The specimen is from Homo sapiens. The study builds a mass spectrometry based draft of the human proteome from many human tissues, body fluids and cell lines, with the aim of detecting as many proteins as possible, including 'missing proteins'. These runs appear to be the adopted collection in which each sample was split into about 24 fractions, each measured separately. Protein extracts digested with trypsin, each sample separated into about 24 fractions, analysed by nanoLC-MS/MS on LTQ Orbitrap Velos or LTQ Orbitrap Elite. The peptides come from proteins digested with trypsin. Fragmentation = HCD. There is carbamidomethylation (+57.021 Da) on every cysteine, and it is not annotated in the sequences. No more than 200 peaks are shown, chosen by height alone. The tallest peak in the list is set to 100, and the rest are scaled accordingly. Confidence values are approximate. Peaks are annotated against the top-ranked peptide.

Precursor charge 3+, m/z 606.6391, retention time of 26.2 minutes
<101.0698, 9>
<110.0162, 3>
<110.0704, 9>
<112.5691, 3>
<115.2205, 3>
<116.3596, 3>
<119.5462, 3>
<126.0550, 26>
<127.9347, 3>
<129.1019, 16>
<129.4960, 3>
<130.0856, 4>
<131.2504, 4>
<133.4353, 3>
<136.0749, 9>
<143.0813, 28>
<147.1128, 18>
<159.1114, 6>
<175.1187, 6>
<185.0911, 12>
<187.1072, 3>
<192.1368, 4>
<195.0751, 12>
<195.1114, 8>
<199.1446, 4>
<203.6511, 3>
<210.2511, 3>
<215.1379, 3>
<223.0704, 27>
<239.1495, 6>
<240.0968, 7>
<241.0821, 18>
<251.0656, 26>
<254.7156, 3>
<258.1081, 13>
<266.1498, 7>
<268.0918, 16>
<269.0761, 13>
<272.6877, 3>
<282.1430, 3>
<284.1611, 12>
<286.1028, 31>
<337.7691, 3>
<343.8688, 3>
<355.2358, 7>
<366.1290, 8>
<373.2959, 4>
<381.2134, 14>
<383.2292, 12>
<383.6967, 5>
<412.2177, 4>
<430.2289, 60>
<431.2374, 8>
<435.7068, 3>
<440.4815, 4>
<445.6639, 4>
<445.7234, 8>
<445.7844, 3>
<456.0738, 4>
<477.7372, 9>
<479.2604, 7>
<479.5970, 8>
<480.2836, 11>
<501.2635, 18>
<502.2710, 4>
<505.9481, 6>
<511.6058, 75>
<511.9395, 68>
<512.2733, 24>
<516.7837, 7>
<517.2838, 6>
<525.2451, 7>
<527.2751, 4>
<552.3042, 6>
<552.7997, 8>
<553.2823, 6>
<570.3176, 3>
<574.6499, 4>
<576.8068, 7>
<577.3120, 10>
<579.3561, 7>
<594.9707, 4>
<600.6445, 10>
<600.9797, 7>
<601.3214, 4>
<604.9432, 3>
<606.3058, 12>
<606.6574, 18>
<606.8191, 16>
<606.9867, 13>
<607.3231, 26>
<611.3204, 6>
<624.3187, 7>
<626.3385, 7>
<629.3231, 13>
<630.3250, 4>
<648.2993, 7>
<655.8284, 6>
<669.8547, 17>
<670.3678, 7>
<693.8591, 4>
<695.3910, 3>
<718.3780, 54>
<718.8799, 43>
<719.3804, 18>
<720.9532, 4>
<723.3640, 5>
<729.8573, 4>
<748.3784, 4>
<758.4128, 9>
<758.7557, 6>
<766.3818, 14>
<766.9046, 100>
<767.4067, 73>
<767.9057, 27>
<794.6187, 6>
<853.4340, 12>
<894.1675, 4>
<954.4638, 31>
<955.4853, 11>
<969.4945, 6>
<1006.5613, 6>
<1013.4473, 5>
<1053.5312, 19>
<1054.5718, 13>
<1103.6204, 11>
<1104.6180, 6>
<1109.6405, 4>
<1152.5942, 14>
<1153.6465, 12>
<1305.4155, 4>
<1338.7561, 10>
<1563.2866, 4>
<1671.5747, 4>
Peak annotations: 147.1128 y1; 430.2289 y4; 501.2635 y5; 629.3231 y6; 766.3818 y7; 383.6967 y7^2; 954.4638 y9; 477.7372 y9^2; 1053.5312 y10; 527.2751 y10^2; 1152.5942 y11; 576.8068 y11^2; 626.3385 y12^2; 669.8547 y13^2; 718.3780 y14^2; 766.9046 y15^2; 511.6058 y15^3; 286.1028 b2; 129.1019 y1-H2O; 130.0856 y1-NH3; 412.2177 y4-H2O; 611.3204 y6-H2O; 748.3784 y7-H2O; 268.0918 b2-H2O; 269.0761 b2-NH3; 366.1290 b3-NH3; 648.2993 b6-H2O; 143.0813 a1; 258.1081 a2; 159.1114 int. SV-CO; 185.0911 int. PS; 187.1072 int. SV; 195.1114 int. PP; 199.1446 int. VV; 266.1498 int. PSV-H2O; 282.1430 int. PPS; 284.1611 int. PSV; 381.2134 int. PPSV; 383.2292 int. PSVV; 480.2836 int. PPSVV; 101.0698 imm Q; 110.0704 imm H; 502.2710 y5 M+1; 511.9395 y15^3 M+1; 512.2733 y15^3 M+2; 577.3120 y11^2 M+1; 630.3250 y6 M+1; 718.8799 y14^2 M+1; 719.3804 y14^2 M+2; 767.4067 y15^2 M+1; 767.9057 y15^2 M+2
Interpretation: (+42.01)-QDPPSVVVTSHQAPGEK 0.99
Mods: acetylation on the N-terminus
Precursor error: -0.0 ppm
Matched intensity: 63%
Bond coverage: 12 of 16
Protein match: Zinc-alpha-2-glycoprotein (AZGP1, P25311)
Species: Homo sapiens
Order taken from the database: Q1-D2, T9-S10, P14-E16